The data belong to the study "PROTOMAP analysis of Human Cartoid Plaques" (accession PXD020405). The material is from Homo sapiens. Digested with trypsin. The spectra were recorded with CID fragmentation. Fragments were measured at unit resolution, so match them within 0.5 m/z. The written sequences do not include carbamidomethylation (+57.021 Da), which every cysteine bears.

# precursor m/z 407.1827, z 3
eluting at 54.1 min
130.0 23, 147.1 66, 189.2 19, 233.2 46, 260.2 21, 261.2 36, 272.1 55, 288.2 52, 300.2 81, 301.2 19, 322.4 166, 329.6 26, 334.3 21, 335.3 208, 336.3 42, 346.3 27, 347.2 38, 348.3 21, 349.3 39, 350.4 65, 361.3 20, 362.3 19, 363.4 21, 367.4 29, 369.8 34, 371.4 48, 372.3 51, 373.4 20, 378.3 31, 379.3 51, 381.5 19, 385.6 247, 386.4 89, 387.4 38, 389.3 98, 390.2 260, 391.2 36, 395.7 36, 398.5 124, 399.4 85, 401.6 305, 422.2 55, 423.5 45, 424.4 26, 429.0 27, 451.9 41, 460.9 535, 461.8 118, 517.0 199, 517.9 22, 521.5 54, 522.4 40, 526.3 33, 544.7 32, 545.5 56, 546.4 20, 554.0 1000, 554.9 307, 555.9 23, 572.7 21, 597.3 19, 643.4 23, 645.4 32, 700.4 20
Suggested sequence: IWM(+15.99)DHVSCR (confident, 99%)
Bond coverage: 4 of 8; Protein: Scavenger receptor cysteine-rich type 1 protein M130 (CD163, Q86VB7); Position in protein: 113-121; Protein's organism: Homo sapiens; Observed mass: 1218.526 Da; Stretches of unproven order: M3-V6, C8-R9
Fragment assignments: {"y(8)(2+)": 554.0, "y(7)(2+)": 460.9, "prec-18(3+)": 401.6, "y(2)": 335.3, "b(2)": 300.2, "y(3)": 422.2}